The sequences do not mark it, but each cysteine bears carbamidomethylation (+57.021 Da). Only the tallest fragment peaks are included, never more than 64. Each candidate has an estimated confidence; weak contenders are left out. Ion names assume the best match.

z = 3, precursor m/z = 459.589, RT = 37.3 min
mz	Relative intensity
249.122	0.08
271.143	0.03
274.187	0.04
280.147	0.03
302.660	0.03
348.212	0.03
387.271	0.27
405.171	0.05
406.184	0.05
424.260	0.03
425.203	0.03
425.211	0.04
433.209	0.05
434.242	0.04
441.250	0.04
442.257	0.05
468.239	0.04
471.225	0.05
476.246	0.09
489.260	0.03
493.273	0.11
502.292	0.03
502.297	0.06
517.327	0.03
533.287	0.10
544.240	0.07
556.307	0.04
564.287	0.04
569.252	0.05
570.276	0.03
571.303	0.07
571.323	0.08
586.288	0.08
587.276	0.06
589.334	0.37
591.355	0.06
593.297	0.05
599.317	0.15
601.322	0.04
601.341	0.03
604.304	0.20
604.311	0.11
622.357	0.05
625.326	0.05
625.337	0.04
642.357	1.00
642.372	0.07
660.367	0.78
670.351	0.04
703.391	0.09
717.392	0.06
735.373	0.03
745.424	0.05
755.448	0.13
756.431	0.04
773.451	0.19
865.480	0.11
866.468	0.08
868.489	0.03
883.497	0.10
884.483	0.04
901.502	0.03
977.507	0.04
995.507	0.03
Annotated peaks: y2 +VR (274.187), y3 +L (387.271), y4 +D (502.297), y5 +S (589.334), y6 +A (660.367), y7 +L (773.451), y8 +Q (901.502), b4 (476.246), b5 +Q (604.311), b5++ (302.660), b6 +L (717.392), y5-H2O (571.323), y6-H2O (642.357), y7-NH3 (756.431), y8-H2O (883.497), y8-NH3 (884.483), y8-H2O++ (442.257), b5-NH3 (587.276)
Sequence: AKFEQLASDLVR
Match probability: 99%
Formula: C61H101N17O19
Theoretical neutral mass: 1375.7460 Da
Bond coverage: 7 of 11
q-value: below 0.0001
Protein: Chaperone protein DnaK (dnaK, A0A3M7LBM4)
Neutral mass: 1375.745 Da

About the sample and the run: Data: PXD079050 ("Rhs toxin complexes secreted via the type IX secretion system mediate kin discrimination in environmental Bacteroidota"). The analysed material came from Chryseobacterium nematophagum. Sample conditions: material: culture supernatant (secreted proteins); genotype: wild type; time: overnight culture; extract: TCA precipitation. Digested with trypsin. Instrument = timsTOF HT.